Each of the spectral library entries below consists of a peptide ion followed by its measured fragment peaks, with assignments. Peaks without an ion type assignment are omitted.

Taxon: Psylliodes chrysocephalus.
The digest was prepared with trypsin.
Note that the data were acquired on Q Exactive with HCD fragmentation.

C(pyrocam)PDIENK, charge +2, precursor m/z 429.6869
> 70.066 227 = imm. P
> 84.045 10 = imm. E-H2O
> 84.081 85 = imm. K-NH3
> 86.097 1000 = imm. L/I
> 88.040 52 = imm. D
> 116.016 12 = a1+
> 129.102 318 = y1-H2O+
> 130.086 65 = y1-NH3+
> 147.113 164 = y1+
> 201.124 191 = DI-CO internal
> 213.069 550 = a2+
> 213.088 18 = PD internal
> 229.117 34 = DI internal
> 241.064 385 = b2+
> 243.142 12 = y4-H2O++
> 244.129 86 = y2-NH3+
> 261.156 322 = y2+
> 328.094 10 = a3+
> 349.177 10 = y6-H2O++
> 356.091 334 = b3+
> 358.186 69 = y6++
> 372.187 317 = y3-H2O+
> 390.198 220 = y3+
> 441.180 185 = a4+
> 469.177 11 = b4+
> 503.279 57 = y4+
> 618.308 83 = y5+
Certainty: 0.90

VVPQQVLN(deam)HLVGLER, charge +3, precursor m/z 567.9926
> 169.134 94 = VP-CO internal
> 171.149 1000 = a2+
> 175.119 176 = y1+
> 185.165 162 = VL-CO internal
> 197.128 52 = VP internal
> 198.124 144 = PQ-CO internal
> 199.144 345 = b2+
> 200.139 108 = QV-CO internal
> 213.159 149 = VL internal
> 215.139 71 = LE-CO internal
> 226.118 771 = PQ internal
> 228.134 108 = QV internal
> 243.133 155 = LE internal
> 257.124 57 = QQ internal
> 304.163 31 = y2+
> 354.177 449 = PQQ internal
> 366.177 30 = LN(deam)H internal
> 412.243 229 = y7++
> 417.243 56 = y3+
> 453.245 300 = VPQQ internal
> 457.245 47 = y4-NH3+
> 460.749 86 = y8-H2O++
> 469.757 201 = y8++
> 474.267 503 = y4+
> 501.947 708 = y13+++
> 502.281 711 = y13+++ isotope
> 517.293 31 = y9-H2O++
> 526.299 189 = y9++
> 573.335 701 = y5+
> 575.833 100 = y10++
> 630.858 189 = y11-H2O++
> 631.353 305 = y11-NH3++
> 639.862 112 = y11++
> 681.354 133 = PQQVLN(deam) internal
> 686.423 500 = y6+
> 694.881 119 = y12-H2O++
> 695.383 226 = y12-NH3++
> 703.888 75 = y12++
> 743.409 68 = y13-H2O++
> 752.417 300 = y13++
> 823.478 360 = y7+
> 920.486 28 = y8-H2O+
> 938.504 406 = y8+
> 1051.588 297 = y9+
> 1150.651 101 = y10+
> 1278.712 96 = y11+
Certainty: 0.99

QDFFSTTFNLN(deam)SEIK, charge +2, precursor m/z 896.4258
> 129.102 249 = y1-H2O+
> 130.087 150 = y1-NH3+
> 147.113 270 = y1+
> 199.071 70 = SE-H2O internal
> 207.113 55 = FS-CO internal
> 216.098 162 = a2+
> 217.081 59 = SE internal
> 226.082 323 = b2-H2O+
> 227.066 174 = b2-NH3+
> 228.134 65 = NL internal
> 235.108 149 = FS internal
> 244.093 1000 = b2+
> 260.197 286 = y2+
> 263.102 85 = DF internal
> 267.149 186 = FF-CO internal
> 295.143 103 = FF internal
> 332.108 94 = N(deam)SE internal
> 363.165 125 = a3+
> 371.229 84 = y3-H2O+
> 373.150 242 = b3-H2O+
> 374.134 365 = b3-NH3+
> 389.238 90 = y3+
> 391.161 957 = b3+
> 410.171 78 = DFF internal
> 445.193 74 = LN(deam)SE internal
> 476.272 732 = y4+
> 510.232 97 = a4+
> 520.219 108 = b4-H2O+
> 521.202 167 = b4-NH3+
> 538.229 96 = b4+
> 591.299 733 = y5+
> 607.250 67 = b5-H2O+
> 608.238 123 = b5-NH3+
> 704.385 281 = y6+
> 801.394 80 = y7-NH3+
> 818.426 343 = y7+
> 887.421 344 = precursor-H2O++
> 965.496 418 = y8+
> 1066.542 508 = y9+
> 1167.589 395 = y10+
> 1236.605 107 = y11-H2O+
> 1254.620 791 = y11+
> 1298.575 65 = b11-H2O+
> 1401.690 395 = y12+
> 1548.756 164 = y13+
Certainty: 0.99

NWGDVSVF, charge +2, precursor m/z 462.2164
> 72.081 525 = imm. V
> 87.056 16 = a1+
> 120.081 761 = imm. F
> 159.091 78 = imm. W
> 159.112 24 = VS-CO internal
> 166.086 1000 = y1+
> 187.107 41 = VS internal
> 265.155 53 = y2+
> 273.134 131 = a2+
> 284.101 32 = b2-NH3+
> 301.129 124 = b2+
> 358.149 13 = b3+
> 455.162 11 = b4-H2O+
> 456.148 37 = b4-NH3+
> 473.176 71 = b4+
> 544.250 13 = a5+
> 555.224 14 = b5-NH3+
> 572.246 16 = b5+
> 641.264 31 = b6-H2O+
> 642.253 40 = b6-NH3+
> 659.269 12 = b6+
Certainty: 0.99

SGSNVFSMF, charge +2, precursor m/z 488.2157
> 72.081 78 = imm. V
> 87.056 20 = imm. N
> 104.053 591 = imm. M
> 117.066 13 = a2+
> 120.081 739 = imm. F
> 145.060 47 = b2+
> 166.086 1000 = y1+
> 186.124 13 = NV-CO internal
> 191.085 135 = SM-CO internal
> 202.083 14 = SN internal
> 214.118 34 = NV internal
> 217.097 20 = FS-H2O internal
> 219.080 128 = SM internal
> 232.093 18 = b3+
> 235.108 43 = FS internal
> 297.126 195 = y2+
> 301.149 15 = SNV internal
> 328.123 75 = b4-H2O+
> 329.107 12 = b4-NH3+
> 346.134 88 = b4+
> 358.174 15 = GSNV internal
> 384.156 13 = y3+
> 417.207 49 = a5+
> 427.194 67 = b5-H2O+
> 428.176 79 = b5-NH3+
> 445.203 143 = b5+
> 575.252 22 = b6-NH3+
> 592.266 13 = b6+
> 661.291 22 = b7-H2O+
> 662.277 18 = b7-NH3+
> 679.295 16 = b7+
Certainty: 0.99